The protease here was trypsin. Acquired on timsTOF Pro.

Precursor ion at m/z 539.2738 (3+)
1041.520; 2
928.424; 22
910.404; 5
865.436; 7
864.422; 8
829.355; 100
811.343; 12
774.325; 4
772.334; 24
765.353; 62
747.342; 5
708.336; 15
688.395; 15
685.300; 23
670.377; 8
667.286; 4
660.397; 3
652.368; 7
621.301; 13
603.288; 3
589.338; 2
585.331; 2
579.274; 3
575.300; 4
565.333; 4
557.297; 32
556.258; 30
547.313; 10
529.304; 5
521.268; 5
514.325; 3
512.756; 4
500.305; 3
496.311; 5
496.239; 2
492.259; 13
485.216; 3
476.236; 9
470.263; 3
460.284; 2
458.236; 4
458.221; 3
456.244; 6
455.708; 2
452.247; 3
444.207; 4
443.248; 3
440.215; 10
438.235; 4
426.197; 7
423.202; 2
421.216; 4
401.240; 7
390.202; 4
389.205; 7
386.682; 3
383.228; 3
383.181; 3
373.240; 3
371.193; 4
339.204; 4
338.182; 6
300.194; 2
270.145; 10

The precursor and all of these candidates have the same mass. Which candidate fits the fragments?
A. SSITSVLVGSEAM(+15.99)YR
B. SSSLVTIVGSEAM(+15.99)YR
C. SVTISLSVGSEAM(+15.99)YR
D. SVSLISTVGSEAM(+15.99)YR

SSITSVLVGSEAM(+15.99)YR, labeled A. How many b and y ions match? 12 for A, 10 for B, 9 for C and 9 for D.

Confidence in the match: 0.99
Fragment assignments: 338.182 [y2]; 485.216 [y3]; 556.258 [y4]; 685.300 [y5]; 772.334 [y6]; 829.355 [y7]; 928.424 [y8]; 1041.520 [y9]; 389.205 [b4]; 476.236 [b5]; 575.300 [b6]; 688.395 [b7]; 492.259 [y4-CH4SO]; 621.301 [y5-CH4SO]; 667.286 [y5-H2O]; 708.336 [y6-CH4SO]; 765.353 [y7-CH4SO]; 811.343 [y7-H2O]; 864.422 [y8-CH4SO]; 910.404 [y8-H2O]; 455.708 [y8-H2O++]; 270.145 [b3-H2O]; 371.193 [b4-H2O]; 458.221 [b5-H2O]; 557.297 [b6-H2O]; 670.377 [b7-H2O]; 547.313 [a6]; 660.397 [a7]; 300.194 [int(SVL)]; 401.240 [int(ITSV)]